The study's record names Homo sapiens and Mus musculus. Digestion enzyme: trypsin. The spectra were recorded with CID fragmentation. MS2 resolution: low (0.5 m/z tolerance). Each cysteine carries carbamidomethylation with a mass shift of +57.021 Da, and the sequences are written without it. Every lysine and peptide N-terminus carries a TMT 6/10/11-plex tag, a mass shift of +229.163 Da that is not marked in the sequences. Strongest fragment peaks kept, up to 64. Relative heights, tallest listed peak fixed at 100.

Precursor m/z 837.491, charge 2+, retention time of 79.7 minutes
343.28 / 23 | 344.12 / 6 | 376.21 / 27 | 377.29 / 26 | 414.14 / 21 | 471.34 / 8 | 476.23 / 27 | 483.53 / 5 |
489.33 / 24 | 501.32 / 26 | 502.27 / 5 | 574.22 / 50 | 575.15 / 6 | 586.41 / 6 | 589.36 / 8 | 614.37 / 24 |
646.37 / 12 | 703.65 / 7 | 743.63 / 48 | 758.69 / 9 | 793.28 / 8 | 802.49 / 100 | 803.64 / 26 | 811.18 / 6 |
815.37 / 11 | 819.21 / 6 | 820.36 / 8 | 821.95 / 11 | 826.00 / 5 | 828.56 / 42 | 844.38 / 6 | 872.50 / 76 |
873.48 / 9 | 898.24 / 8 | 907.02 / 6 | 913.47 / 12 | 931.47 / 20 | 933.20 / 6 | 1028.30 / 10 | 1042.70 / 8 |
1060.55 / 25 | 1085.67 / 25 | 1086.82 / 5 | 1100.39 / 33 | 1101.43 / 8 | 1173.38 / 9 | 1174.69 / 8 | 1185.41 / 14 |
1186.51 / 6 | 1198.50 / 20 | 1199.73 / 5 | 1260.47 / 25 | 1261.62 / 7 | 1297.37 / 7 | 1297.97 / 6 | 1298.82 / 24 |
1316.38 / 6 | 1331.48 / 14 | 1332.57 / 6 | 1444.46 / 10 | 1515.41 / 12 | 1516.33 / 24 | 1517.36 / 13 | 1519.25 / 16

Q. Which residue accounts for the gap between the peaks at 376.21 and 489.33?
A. Subtraction gives 113.12, which matches the residue mass of leucine or isoleucine (L/I) (113.08).

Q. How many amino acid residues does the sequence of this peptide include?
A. The peptide is 11 residues long.

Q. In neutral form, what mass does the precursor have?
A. Computed: 1672.967 Da. Method: (m/z − 1.00728) × 2.

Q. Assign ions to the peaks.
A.
343.28: b1
376.21: y1
414.14: b2
471.34: y2-H2O
489.33: y2
501.32: b3
502.27: b3 isotope
586.41: a4
614.37: b4
802.49: y5
803.64: y5 isotope
828.56: prec-H2O++
844.38: a6
872.50: b6
873.48: b6 isotope
913.47: y6-H2O
931.47: y6
1060.55: y7
1298.82: b10

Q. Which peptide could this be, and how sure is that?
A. LASIEEPSEIK
Est. probability: 99%
Close rivals: none

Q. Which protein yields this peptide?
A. Sacsin (Sacs, Q9JLC8, Mus musculus), residues 3506 to 3516.

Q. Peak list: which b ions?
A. b1, b2, b3, b4, b6 and b10.

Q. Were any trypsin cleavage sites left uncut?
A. It has none.

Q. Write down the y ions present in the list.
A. y1, y2, y5, y6 and y7.